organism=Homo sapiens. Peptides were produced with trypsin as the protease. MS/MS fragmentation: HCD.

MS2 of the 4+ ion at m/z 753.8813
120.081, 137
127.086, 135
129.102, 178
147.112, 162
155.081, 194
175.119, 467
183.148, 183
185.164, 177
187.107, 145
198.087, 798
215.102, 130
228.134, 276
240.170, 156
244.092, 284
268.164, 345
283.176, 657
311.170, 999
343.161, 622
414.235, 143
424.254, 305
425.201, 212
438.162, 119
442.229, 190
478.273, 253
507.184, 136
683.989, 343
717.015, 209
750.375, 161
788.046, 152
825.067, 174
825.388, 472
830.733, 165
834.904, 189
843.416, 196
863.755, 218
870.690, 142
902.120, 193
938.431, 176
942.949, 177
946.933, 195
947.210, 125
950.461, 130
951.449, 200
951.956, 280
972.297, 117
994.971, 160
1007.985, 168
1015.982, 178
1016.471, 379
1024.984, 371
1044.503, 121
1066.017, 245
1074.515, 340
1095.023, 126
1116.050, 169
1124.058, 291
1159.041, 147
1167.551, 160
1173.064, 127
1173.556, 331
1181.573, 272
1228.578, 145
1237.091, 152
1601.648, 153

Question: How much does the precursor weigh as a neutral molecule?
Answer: In daltons, 3011.496, from (m/z − 1.00728) × 4.

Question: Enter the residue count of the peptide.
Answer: The peptide has 25 residues.

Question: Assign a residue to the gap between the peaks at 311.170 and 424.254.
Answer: Between the peaks lies a gap of 113.084, matching leucine or isoleucine (L/I), for which the residue mass is 113.084.

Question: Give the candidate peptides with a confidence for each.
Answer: (carb)-GPLLVQDVVFTDEMAHFDRERIPER (0.99)

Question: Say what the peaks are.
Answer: 175.12 (y1), 478.27 (y7 2+), 843.42 (y13 2+), 951.45 (y15 2+), 1024.98 (y16 2+), 1074.52 (y17 2+), 1124.06 (y18 2+), 1181.57 (y19 2+), 788.05 (y19 3+), 830.73 (y20 3+), 863.76 (y21 3+), 198.09 (b2), 311.17 (b3), 424.25 (b4), 834.90 (y13-NH3 2+), 1015.98 (y16-H2O 2+), 1016.47 (y16-NH3 2+), 1173.06 (y19-NH3 2+), 1237.09 (y20-NH3 2+), 283.18 (a3), 187.11 (internal-DV-CO), 215.10 (internal-DV), 228.13 (internal-VQ), 244.09 (internal-QD), 343.16 (internal-VQD), 442.23 (internal-VQDV), 120.08 (imm. F), 951.96 (y15 2+ M+1), 1173.56 (y19-NH3 2+ M+1)